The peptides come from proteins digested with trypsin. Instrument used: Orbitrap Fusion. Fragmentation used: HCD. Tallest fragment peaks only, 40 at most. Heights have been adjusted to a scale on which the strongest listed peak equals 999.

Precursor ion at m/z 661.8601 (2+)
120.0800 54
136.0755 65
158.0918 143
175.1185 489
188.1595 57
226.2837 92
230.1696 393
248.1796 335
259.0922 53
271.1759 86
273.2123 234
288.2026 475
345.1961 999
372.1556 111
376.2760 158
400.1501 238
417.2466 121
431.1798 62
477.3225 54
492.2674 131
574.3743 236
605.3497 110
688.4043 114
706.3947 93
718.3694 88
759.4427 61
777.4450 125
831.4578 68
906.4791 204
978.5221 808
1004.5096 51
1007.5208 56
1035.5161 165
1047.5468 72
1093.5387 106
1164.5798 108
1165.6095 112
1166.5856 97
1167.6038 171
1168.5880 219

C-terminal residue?
Residue: arginine (R).

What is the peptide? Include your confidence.
[+229.1629]-N[+0.9840]FITAEELR
Confidence: confident, 99%

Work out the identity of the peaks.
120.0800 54 Imm-F
136.0755 65 unknown
158.0918 143 y1-NH3
175.1185 489 y1
188.1595 57 unknown
226.2837 92 unknown
230.1696 393 whole tag
248.1796 335 unknown
259.0922 53 int(EE)
271.1759 86 y2-NH3
273.2123 234 unknown
288.2026 475 y2
345.1961 999 b1
372.1556 111 unknown
376.2760 158 unknown
400.1501 238 unknown
417.2466 121 y3
431.1798 62 int(TAEE)
477.3225 54 unknown
492.2674 131 b2
574.3743 236 unknown
605.3497 110 b3
688.4043 114 unknown
706.3947 93 b4
718.3694 88 y6
759.4427 61 unknown
777.4450 125 b5
831.4578 68 y7
906.4791 204 b6
978.5221 808 y8
1004.5096 51 unknown
1007.5208 56 a7
1035.5161 165 b7
1047.5468 72 unknown
1093.5387 106 unknown
1164.5798 108 unknown
1165.6095 112 unknown
1166.5856 97 unknown
1167.6038 171 unknown
1168.5880 219 unknown

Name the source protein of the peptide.
Alpha-actinin-4 (ACTN4, O43707), residues 860 to 868.

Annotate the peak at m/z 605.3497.
You are looking at b3 at m/z 605.3497, which corresponds to the first 3 residues (NFI), charge 1+.